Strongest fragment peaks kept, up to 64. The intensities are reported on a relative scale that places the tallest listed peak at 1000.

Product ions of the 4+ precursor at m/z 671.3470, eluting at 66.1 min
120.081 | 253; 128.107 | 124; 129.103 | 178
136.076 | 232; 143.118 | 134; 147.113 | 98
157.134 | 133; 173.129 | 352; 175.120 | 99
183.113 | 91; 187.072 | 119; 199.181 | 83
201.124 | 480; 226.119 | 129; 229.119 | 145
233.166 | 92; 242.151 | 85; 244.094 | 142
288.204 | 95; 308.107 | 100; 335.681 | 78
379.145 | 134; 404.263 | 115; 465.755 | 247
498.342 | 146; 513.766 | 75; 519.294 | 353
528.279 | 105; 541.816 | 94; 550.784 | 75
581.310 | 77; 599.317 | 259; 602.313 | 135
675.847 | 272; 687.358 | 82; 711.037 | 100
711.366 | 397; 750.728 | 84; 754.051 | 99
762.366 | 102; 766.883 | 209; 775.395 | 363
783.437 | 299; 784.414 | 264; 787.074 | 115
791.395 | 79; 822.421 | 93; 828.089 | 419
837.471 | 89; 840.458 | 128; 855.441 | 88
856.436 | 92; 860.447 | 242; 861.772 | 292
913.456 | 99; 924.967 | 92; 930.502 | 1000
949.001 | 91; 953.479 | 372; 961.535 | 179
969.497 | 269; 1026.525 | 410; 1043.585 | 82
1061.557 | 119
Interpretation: VTMTQAILDKTGFDITGKSEEELR (prob. 0.99)
Modified residues: none
Monoisotopic mass: 2681.3582 Da
Intensity explained: 28%
Bonds covered: 12 of 23
Labelled peaks:
175.120,y1
288.204,y2
762.366,y6
581.310,y10(2+)
791.395,y14(2+)
855.441,y15(2+)
969.497,y17(2+)
1061.557,y19(2+)
750.728,y20(3+)
784.414,y21(3+)
828.089,y22(3+)
861.772,y23(3+)
201.124,b2
528.279,y4-H2O
183.113,b2-H2O
173.129,a2
120.081,imm. F

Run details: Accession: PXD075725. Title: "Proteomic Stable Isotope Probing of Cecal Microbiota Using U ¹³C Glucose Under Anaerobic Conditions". Experimental condition: organism: mouse cecal microbiota; treatment: 100% U-13C glucose labelling; medium: deoxygenated M9 medium with 0.3 g/L sodium thioglycolate; setting: anaerobic incubation. The peptides come from proteins digested with trypsin. Fragmentation was carried out by HCD, with Orbitrap Fusion Lumos as the instrument.